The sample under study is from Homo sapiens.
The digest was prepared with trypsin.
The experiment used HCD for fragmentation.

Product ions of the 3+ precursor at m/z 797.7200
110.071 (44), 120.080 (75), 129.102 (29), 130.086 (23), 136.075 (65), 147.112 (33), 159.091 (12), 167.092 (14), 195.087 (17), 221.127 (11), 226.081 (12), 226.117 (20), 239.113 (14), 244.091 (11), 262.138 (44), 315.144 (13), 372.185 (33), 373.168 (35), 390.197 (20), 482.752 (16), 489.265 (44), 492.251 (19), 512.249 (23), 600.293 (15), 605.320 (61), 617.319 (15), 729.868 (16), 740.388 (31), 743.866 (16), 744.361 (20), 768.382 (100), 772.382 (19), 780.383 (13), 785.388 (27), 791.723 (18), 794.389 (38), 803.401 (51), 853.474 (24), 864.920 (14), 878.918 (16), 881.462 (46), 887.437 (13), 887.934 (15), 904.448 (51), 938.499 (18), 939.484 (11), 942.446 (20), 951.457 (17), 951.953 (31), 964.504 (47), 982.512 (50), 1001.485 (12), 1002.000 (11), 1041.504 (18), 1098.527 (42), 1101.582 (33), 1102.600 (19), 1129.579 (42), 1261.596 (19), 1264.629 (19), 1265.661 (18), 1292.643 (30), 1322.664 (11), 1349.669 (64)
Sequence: RMGFLYLTFYGHTWQVQDK as its M+1 isotope (confidence 90%)
PTMs: none; Chemical formula: C113H160N28O28S; Theoretical neutral mass: 2389.1678 Da; Share of listed intensity explained: 86%; Protein: Gamma-butyrobetaine dioxygenase (BBOX1, O75936); Position in protein: 168-186; Species: Homo sapiens
Peak assignments:
110.071  H immonium
120.080  F immonium
129.102  y1-H2O
130.086  y1-NH3
136.075  Y immonium
147.112  y1
159.091  W immonium
167.092  int. GH-CO
195.087  int. GH
239.113  int. HT
244.091  int. QD
262.138  y2
315.144  int. WQ
372.185  y3-H2O
373.168  y3-NH3
390.197  y3
482.752  b8-H2O++
489.265  y4
512.249  y8-H2O++
600.293  y5-NH3
605.320  b5
617.319  y5
740.388  a6
743.866  b12++
744.361  b12++ 13C
768.382  b6
785.388  y6-H2O
791.723  prec-NH3+++
794.389  b13++
803.401  y6
853.474  a7
878.918  b14-NH3++
881.462  b7
887.437  b14++
887.934  b14++ 13C
904.448  y7
942.446  b15-H2O++
951.457  b15++
951.953  b15++ 13C
964.504  b8-H2O
982.512  b8
1041.504  y8
1098.527  y9
1101.582  a9
1129.579  b9
1261.596  y10
1292.643  b10
1349.669  b11